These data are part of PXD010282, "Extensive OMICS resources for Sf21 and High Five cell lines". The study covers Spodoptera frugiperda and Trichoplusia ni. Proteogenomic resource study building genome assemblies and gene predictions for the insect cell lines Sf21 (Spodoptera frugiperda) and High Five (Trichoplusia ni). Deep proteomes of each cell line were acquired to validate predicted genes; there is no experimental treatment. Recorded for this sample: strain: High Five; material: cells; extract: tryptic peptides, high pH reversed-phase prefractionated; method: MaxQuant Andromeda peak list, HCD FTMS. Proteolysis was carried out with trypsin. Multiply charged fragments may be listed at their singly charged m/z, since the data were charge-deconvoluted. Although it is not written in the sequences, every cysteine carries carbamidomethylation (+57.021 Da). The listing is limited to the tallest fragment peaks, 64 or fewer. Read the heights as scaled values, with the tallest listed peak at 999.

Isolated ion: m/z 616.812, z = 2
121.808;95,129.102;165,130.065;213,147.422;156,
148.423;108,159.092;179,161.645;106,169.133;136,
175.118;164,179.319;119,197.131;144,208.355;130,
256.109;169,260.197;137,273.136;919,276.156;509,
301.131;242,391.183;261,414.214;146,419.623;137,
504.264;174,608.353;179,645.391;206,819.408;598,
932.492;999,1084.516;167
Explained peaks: y2 +EK (276.156) | y3 +N(deam) (391.183) | y4 +L (504.264) | y7 +DLS (819.408) | y8 +L (932.492) | b2 +NW (301.131) | b3 +L (414.214) | y1-H2O (129.102) | a2 (273.136) | immonium W (159.092)
Proposed sequence: NWLDLSLN(deam)EK
Confidence: 0.99
Molecular formula: C55H85N13O19
Share of listed intensity explained: 64%